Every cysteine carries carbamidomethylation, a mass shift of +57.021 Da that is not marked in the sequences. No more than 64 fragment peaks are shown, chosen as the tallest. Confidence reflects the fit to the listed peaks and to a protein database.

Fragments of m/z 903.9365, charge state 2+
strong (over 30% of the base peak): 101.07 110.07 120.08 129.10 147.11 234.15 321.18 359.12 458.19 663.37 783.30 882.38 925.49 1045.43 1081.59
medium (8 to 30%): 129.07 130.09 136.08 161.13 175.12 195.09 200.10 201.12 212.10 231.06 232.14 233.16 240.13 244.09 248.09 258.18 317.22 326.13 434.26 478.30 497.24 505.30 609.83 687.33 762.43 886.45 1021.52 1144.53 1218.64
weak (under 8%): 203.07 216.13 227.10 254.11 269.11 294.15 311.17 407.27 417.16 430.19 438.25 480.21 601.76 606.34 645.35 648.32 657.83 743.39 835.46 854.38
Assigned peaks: 147.11: y1 +K | 234.15: y2 +S | 321.18: y3 +S | 434.26: y4 +L | 505.30: y5 +A | 606.34: y6 +T | 663.37: y7 +G | 762.43: y8 +V | 925.49: y9 +Y | 1081.59: y11 +GV | 1218.64: y12 +H | 609.83: y12++ | 231.06: b2 +DD | 359.12: b3 +Q | 458.19: b4 +V | 783.30: b7 +MHG | 882.38: b8 +V | 1045.43: b9 +Y | 1144.53: b10 +V | 129.10: y1-H2O | 130.09: y1-NH3 | 216.13: y2-H2O | 645.35: y7-H2O | 203.07: a2 | 854.38: a8 | 195.09: int HG | 201.12: int LS | 244.09: int DQ | 269.11: int MH | 294.15: int HGV | 326.13: int MHG | 101.07: imm Q | 110.07: imm H | 136.08: imm Y
Possible identities: {"DDQVMHGVYVGTALSSK": 0.99}
Error: -1.9 ppm; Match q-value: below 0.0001; From protein: Alanine--tRNA ligase (ALA1, Q7SHP9); Protein positions: 1033-1049; Protein's organism: Neurospora crassa; Stretches of unproven order: none

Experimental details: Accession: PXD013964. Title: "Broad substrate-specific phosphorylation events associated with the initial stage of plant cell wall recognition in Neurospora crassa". In terms of species, the sample is from Neurospora crassa. The sample: strain: FGSC 2489; genotype: wild type; medium: Vogel's salts, pre-grown on 2% sucrose; treatment: cellobiose; dose: 0.5%; time: 2 minute. Protease used: trypsin. MS/MS acquired on Q Exactive.